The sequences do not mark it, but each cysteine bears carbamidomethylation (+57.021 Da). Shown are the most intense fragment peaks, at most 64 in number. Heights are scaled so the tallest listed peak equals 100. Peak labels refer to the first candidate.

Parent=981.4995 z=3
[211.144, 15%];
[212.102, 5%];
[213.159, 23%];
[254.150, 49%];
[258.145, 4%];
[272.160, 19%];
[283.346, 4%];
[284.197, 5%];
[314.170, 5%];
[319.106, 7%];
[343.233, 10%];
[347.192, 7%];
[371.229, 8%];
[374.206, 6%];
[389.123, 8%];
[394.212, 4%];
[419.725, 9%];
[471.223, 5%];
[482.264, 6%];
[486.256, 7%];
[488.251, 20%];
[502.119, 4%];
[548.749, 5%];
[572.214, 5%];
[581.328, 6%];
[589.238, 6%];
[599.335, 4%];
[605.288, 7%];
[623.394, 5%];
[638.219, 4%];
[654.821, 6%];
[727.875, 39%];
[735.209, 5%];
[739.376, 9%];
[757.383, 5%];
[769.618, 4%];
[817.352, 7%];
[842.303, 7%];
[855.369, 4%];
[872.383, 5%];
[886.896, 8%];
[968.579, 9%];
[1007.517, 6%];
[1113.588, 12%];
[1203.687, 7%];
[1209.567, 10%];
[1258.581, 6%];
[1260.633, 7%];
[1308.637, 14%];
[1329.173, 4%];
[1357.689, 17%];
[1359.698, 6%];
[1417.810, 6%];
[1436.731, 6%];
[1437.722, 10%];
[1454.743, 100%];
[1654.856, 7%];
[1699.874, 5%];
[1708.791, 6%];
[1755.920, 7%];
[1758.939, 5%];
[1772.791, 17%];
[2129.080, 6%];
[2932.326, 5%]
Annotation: 1454.74 is y12; 254.15 is b3-H2O; 727.88 is y12 2+; 213.16 is int(LV); 272.16 is b3; 1357.69 is y11; 211.14 is int(LP); 1113.59 is y9-H2O; 1437.72 is y12-NH3; 343.23 is a4; 389.12 is int(CNN); 371.23 is b4; 1755.92 is y15; 1260.63 is y10; 1654.86 is y14; 486.26 is b5; 1436.73 is y12-H2O; 581.33 is b6-H2O; 471.22 is int(PPEF); 314.17 is int(VVD); 599.34 is b6
Proposed sequence: ATVVDLSCNNITSLPPEFCNLTHLVK (confidence 0.90)
Chemical formula: C128H208N34O41S2; Cleavages seen: 9 of 25; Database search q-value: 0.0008; From protein: Leucine-rich repeat-containing protein 59 (lrrc59, A0A8P4G9U0); Protein positions: 40-65; Measured neutral mass: 2941.477 Da

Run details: Sample species: Dicentrarchus labrax. The sample: material: liver; time: 85 days of feeding. Proteins were subjected to digestion with trypsin. Instrument of acquisition: Q Exactive.